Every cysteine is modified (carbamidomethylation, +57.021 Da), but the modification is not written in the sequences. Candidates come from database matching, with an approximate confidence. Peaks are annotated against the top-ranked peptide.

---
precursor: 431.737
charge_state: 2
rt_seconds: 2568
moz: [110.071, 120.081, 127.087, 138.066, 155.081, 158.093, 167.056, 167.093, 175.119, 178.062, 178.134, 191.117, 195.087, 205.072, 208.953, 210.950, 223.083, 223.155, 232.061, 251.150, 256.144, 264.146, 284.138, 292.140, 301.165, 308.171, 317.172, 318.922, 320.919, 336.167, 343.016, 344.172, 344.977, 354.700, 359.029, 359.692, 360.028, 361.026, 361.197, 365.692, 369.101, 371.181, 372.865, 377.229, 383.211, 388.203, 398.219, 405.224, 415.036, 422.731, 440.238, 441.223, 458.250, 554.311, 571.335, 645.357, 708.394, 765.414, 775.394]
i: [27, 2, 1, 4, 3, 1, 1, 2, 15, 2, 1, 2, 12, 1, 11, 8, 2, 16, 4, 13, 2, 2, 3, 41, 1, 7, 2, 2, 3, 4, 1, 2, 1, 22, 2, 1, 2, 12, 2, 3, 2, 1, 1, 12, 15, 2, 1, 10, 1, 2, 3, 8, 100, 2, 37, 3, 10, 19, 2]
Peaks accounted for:
175.119,y(1)+
361.197,y(2)+
458.250,y(3)+
571.335,y(4)+
708.394,y(5)+
354.700,y(5)++
765.414,y(6)+
383.211,y(6)++
155.081,b(2)+
292.140,b(3)+
405.224,b(4)+
158.093,y(1)-NH3+
344.172,y(2)-NH3+
440.238,y(3)-H2O+
441.223,y(3)-NH3+
554.311,y(4)-NH3+
127.087,a(2)+
264.146,a(3)+
377.229,a(4)+
422.731,parent-H2O++
167.093,internal-GH-CO
195.087,internal-GH
223.155,internal-HI-CO
251.150,internal-HI
256.144,internal-PW-CO
284.138,internal-PW
308.171,internal-GHI
110.071,imm H
Sequences that fit:
  PGHIPWR: 0.99
Mods: none
Elemental formula: C41H59N13O8
Calculated mass: 861.4610 Da
Share of listed intensity explained: 82%
Backbone bonds with an ion: 6 of 6
Protein match: Zinc finger protein 212 (ZNF212, Q9UDV6)
Location: 415-421
Species: Homo sapiens

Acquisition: The biological source of the sample is Homo sapiens. Tandem mass spectra were obtained by HCD.